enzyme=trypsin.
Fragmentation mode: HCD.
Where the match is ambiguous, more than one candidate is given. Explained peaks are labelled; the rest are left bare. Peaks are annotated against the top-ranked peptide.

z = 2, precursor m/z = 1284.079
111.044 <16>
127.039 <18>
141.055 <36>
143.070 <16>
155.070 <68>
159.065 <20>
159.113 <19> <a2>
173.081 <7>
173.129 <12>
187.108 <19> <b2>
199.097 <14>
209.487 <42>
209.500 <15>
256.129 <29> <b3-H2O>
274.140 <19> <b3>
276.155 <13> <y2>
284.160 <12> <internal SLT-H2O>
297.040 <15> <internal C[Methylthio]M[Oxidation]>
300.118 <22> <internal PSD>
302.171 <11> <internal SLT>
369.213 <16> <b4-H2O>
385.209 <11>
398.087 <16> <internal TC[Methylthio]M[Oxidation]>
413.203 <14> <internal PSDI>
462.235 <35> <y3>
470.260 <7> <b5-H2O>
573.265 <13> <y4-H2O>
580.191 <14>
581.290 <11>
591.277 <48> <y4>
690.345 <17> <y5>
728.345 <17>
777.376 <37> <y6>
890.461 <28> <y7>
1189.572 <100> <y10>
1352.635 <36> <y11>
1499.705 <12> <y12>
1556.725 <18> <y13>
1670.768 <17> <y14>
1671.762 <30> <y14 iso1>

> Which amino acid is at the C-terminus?
K, lysine.

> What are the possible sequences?
SVSLTC[Methylthio]M[Oxidation]INGFYPSDISVEWEK
Match probability: 99%

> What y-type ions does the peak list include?
y2, y3, y4, y5, y6, y7, y10, y11, y12, y13 and y14.

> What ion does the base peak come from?
Ion: y10. m/z: 1189.572. Corresponds to the last 10 residues (PSDISVEWEK), charge 1+.